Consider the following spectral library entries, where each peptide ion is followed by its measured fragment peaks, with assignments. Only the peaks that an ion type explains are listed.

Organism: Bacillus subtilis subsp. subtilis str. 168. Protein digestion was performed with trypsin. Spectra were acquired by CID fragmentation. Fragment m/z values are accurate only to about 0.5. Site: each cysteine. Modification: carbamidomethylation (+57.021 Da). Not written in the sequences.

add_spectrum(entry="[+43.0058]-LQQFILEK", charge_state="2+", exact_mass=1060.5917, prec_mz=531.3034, msms=[(257.15,8,"a2"),(276.22,19,"y2"),(285.15,14,"b2"),(389.24,56,"y3 or y6(2+)"),(413.30,18,"b3"),(444.48,41,"y7-18(2+)"),(453.29,100,"y7(2+)"),(502.43,34,"y4"),(503.33,7,"y4+i"),(560.37,40,"b4"),(649.47,60,"y5"),(673.35,54,"b5"),(777.52,83,"y6"),(786.44,40,"b6"),(905.61,32,"y7"),(915.43,33,"b7")])
Certainty: strong, 90%

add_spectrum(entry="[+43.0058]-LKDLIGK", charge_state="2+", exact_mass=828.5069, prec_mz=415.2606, msms=[(186.08,3,"y2-18"),(313.74,3,"b5(2+)"),(406.28,100,"prec-18(2+)"),(430.37,5,"y4"),(431.26,1,"y4+i"),(545.30,8,"y5")])
Certainty: strong, 85%

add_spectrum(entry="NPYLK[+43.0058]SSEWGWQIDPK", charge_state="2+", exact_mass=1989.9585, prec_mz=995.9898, msms=[(357.21,20,"b3-18"),(375.17,19,"b3"),(472.40,18,"y4"),(488.34,21,"b4"),(600.48,40,"y5"),(659.55,47,"b5"),(786.44,48,"y6"),(843.51,74,"y7"),(844.55,25,"y7+i"),(890.79,34,"y14(2+)"),(939.29,35,"y15(2+)"),(962.66,22,"b8"),(1029.57,57,"y8"),(1030.67,30,"y8+i"),(1131.63,31,"b9-17"),(1148.61,20,"b9"),(1158.60,39,"y9"),(1245.54,68,"y10"),(1246.63,25,"y10+i"),(1332.72,99,"y11"),(1333.65,64,"y11+i"),(1503.90,40,"y12"),(1504.98,24,"y12+i"),(1616.89,45,"y13"),(1617.81,20,"y13+i"),(1632.78,61,"b13"),(1633.76,43,"b13+i"),(1747.92,100,"b14"),(1748.91,100,"b14+i")])
Certainty: strong, 90%